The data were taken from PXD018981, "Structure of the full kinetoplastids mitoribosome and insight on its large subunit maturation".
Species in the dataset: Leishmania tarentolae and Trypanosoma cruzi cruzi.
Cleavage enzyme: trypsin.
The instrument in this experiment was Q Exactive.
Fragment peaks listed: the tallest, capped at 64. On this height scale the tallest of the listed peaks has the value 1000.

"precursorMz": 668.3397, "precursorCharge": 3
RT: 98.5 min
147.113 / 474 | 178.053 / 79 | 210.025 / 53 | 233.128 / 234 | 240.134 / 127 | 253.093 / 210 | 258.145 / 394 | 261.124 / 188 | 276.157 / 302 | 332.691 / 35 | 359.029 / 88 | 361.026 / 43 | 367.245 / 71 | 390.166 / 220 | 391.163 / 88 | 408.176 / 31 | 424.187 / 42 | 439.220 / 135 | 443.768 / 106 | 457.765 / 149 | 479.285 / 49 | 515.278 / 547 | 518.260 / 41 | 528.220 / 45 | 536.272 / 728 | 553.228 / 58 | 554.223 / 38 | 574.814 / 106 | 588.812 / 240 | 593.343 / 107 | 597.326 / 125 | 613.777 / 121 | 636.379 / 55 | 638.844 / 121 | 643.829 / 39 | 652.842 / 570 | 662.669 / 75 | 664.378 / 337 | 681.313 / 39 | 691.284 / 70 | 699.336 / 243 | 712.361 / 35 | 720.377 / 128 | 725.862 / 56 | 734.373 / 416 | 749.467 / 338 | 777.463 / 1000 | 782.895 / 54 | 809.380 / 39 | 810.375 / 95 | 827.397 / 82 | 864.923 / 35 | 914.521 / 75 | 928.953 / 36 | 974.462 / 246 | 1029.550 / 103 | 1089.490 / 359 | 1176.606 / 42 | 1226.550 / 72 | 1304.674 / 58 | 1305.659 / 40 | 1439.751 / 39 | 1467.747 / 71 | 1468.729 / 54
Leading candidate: LPRPEALHDFQYPYEK
Assignment confidence: 0.99
Formula: C94H135N23O26
Calculated monoisotopic mass: 2001.9949 Da
Explained intensity: 86%
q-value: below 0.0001
From protein: Phosphatidylethanolamine-binding protein (LtaPh_3218800, A0A640KQW7)
Species: Leishmania tarentolae
Measured neutral mass: 2001.997 Da
Residues the ladder does not order: L1-R3, P4-E5
Matched peaks: 147.113 y1, 233.128 internal YP-CO, 253.093 internal HD, 258.145 y2-H2O, 261.124 internal YP, 276.157 y2, 332.691 b6²⁺, 367.245 b3, 390.166 internal PYE, 391.163 internal DFQ, 424.187 internal YPY, 439.220 y3, 457.765 b8²⁺, 515.278 b9²⁺, 518.260 y4-H2O, 528.220 internal HDFQ, 536.272 y4, 553.228 internal YPYE, 554.223 internal DFQY, 588.812 b10²⁺, 593.343 b5, 613.777 y9²⁺, 652.842 b11²⁺, 662.669 precursor-NH3³⁺, 664.378 b6, 699.336 y5, 725.862 b12-NH3²⁺, 734.373 b12²⁺, 749.467 a7, 777.463 b7, 782.895 b13²⁺, 809.380 y6-H2O, 810.375 y6-NH3, 827.397 y6, 914.521 b8, 928.953 b15²⁺, 974.462 y7, 1029.550 b9, 1089.490 y8, 1226.550 y9, 1304.674 b11, 1439.751 a12, 1467.747 b12